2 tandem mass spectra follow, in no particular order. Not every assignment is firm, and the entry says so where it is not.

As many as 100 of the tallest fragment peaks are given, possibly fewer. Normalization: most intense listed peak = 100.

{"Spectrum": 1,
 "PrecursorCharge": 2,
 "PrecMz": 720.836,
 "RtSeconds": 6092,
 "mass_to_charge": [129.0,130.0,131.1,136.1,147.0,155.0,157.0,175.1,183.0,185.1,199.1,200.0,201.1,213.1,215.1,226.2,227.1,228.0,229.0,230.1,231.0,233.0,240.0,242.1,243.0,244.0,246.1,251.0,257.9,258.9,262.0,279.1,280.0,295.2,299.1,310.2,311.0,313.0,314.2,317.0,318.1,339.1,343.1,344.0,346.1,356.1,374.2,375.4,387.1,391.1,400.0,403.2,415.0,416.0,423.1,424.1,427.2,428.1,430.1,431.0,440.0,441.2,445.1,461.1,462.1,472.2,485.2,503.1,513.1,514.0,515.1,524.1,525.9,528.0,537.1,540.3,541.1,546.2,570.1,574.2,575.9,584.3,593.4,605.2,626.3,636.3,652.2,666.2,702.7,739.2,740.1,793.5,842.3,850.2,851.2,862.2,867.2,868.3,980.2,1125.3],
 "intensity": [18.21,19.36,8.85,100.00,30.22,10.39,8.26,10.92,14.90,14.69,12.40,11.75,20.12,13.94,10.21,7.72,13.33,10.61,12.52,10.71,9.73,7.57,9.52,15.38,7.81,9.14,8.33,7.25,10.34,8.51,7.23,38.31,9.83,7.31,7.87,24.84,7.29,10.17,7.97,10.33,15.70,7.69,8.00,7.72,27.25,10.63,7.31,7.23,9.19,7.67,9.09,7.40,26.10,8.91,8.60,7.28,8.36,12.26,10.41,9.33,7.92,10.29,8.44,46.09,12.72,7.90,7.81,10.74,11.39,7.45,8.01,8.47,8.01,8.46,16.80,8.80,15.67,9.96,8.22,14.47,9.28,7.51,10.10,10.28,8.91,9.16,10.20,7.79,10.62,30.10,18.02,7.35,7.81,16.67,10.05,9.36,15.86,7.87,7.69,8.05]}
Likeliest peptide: (-17.03)-QAYDLQSDNLYK (prob. 0.50) / (-17.03)-QAYDLQSDNIYK (prob. 0.50)
Precursor neutral mass: 1439.657 Da
Peak identities, assuming the first: 129.0: y1-H2O; 130.0: y1-NH3; 136.1: Imm-Y; 147.0: y1; 155.0: a2; 183.0: b2; 310.2: y2; 318.1: a3; 346.1: b3; 423.1: y3; 461.1: b4; 462.1: b4 iso1; 537.1: y4; 546.2: a5; 574.2: b5; 652.2: y5; 739.2: y6; 740.1: y6 iso1; 867.2: y7; 868.3: y7 iso1

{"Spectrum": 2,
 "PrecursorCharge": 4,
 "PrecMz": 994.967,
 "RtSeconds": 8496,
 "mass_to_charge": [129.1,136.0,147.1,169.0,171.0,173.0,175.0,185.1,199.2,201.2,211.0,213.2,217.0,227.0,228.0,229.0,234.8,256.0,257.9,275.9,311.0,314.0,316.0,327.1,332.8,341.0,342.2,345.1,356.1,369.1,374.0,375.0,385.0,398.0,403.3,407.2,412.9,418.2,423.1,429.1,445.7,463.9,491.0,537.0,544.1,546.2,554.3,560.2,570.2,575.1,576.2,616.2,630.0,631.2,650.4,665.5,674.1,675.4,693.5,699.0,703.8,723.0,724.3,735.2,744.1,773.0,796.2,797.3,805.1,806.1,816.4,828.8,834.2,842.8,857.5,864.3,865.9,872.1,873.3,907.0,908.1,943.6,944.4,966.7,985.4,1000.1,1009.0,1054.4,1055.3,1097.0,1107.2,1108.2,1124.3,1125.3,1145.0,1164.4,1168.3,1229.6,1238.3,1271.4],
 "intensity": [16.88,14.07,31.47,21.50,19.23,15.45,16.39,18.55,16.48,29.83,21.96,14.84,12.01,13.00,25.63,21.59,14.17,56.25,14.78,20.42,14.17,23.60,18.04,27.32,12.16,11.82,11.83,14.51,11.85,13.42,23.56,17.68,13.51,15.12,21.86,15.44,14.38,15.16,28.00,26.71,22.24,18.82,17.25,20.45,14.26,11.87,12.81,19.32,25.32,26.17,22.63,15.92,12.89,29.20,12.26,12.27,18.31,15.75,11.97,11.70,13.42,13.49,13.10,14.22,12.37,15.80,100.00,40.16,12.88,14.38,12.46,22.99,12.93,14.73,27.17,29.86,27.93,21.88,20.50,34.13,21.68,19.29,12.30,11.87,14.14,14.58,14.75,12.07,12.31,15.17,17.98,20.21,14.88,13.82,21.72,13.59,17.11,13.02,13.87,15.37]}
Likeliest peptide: YRGDQDATMSILDISM(+15.99)MTGFAPDTDDLKQLANGVDR (prob. 0.40) / YRGDQDATMSILDISMM(+15.99)TGFAPDTDDLKQLANGVDR (prob. 0.35) / YRGDQDATM(+15.99)SILDISMMTGFAPDTDDLKQLANGVDR (prob. 0.25)
Precursor neutral mass: 3975.839 Da
Peak identities, assuming the first: 175.0: y1; 560.2: y5; 631.2: y6; 735.2: b6; 744.1: y7; 806.1: b7; 872.1: y8; 907.0: b8; 908.1: b8 iso1; 1000.1: y9; 1107.2: b10-H2O; 1108.2: b10-NH3; 1238.3: b11

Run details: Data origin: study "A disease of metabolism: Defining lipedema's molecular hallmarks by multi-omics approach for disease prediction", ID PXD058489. The sample was sourced from Homo sapiens. Digestion enzyme: trypsin. Source instrument: Orbitrap Fusion Lumos. Fragment tolerance: 0.5 m/z.